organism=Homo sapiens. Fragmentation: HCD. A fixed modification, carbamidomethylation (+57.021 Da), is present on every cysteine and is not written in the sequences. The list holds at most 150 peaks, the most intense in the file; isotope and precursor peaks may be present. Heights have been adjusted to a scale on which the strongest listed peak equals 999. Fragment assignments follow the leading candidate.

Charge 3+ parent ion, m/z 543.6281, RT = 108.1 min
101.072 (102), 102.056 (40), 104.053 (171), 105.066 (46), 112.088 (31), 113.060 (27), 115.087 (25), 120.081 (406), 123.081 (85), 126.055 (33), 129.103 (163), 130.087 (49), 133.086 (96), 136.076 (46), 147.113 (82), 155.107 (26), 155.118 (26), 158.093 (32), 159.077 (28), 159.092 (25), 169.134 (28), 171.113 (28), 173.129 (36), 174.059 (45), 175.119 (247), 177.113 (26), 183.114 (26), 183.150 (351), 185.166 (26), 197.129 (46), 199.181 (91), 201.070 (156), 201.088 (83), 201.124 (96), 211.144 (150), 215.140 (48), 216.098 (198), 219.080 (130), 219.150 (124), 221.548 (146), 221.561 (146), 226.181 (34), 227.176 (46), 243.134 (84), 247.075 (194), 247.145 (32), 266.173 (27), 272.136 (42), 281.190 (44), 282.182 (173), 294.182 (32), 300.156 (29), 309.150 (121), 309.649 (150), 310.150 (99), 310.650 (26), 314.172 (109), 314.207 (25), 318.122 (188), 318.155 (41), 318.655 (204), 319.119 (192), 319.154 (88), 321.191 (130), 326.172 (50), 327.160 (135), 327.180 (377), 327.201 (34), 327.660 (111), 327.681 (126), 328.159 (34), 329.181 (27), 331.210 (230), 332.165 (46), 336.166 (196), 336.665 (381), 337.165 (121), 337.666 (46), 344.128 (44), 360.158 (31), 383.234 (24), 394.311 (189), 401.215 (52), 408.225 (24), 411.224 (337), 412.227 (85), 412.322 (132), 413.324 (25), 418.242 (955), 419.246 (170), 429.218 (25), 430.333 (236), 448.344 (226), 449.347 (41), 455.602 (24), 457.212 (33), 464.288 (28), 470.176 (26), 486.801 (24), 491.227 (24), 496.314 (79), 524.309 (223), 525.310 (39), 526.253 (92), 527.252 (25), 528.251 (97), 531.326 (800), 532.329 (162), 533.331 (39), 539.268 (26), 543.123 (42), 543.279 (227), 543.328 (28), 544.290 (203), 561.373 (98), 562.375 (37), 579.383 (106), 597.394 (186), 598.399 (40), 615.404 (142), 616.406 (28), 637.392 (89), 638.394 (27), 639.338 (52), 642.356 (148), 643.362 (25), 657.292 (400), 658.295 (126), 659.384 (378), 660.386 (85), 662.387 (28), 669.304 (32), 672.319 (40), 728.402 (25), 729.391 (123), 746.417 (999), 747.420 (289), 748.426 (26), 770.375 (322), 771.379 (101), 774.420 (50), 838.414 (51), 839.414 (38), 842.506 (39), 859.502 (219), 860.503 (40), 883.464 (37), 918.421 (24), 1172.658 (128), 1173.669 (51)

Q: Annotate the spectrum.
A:
- 175.119: y1 +R
- 331.210: y3 +GV
- 418.242: y4 +S
- 531.326: y5 +L
- 659.384: y6 +Q
- 746.417: y7 +S
- 859.502: y8 +L
- 486.801: y9++ +L
- 1172.658: y11 +AE
- 247.075: b2 +MD
- 344.128: b3 +P
- 457.212: b4 +I
- 528.251: b5 +A
- 657.292: b6 +E
- 770.375: b7 +L
- 883.464: b8 +L
- 158.093: y1-NH3
- 401.215: y4-NH3
- 642.356: y6-NH3
- 321.191: y6-H2O++
- 728.402: y7-H2O
- 729.391: y7-NH3
- 219.080: a2
- 429.218: a4
- 173.129: int(LS-CO)
- 183.114: int(LS-H2O)
- 183.150: int(PI-CO)
- 199.181: int(LL-CO)
- 201.088: int(AE)
- 201.124: int(LS)
- 211.144: int(PI)
- 215.140: int(EL-CO)
- 216.098: int(SQ)
- 227.176: int(LL)
- 243.134: int(EL)
- 282.182: int(PIA)
- 314.172: int(IAE)
- 314.207: int(LLS)
- 326.172: int(DPI)
- 329.181: int(LSQ)
- 411.224: int(PIAE)
- 524.309: int(PIAEL)
- 637.392: int(PIAELL)
- 101.072: imm. Q
- 102.056: imm. E
- 104.053: imm. M
- 112.088: imm. R-NH3
- 412.227: int(PIAE) isotope
- 419.246: y4 isotope
- 525.310: int(PIAEL) isotope
- 532.329: y5 isotope
- 533.331: y5 2nd isotope
- 638.394: int(PIAELL) isotope
- 643.362: y6-NH3 isotope
- 658.295: b6 isotope
- 660.386: y6 isotope
- 747.420: y7 isotope
- 748.426: y7 2nd isotope
- 771.379: b7 isotope
- 860.503: y8 isotope
- 1173.669: y11 isotope

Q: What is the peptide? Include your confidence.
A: MDPIAELLSQLSGVR
Conf.: 99%

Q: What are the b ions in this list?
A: b2, b3, b4, b5, b6, b7 and b8.

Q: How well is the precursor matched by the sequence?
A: The theoretical value, m/z 543.6274, yields a relative error of +1.3 ppm.

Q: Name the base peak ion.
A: The ion at m/z 746.417 is y7, corresponding to the last 7 residues (SQLSGVR), charge 1+.

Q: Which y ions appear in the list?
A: y1, y3, y4, y5, y6, y7, y8, y9 and y11.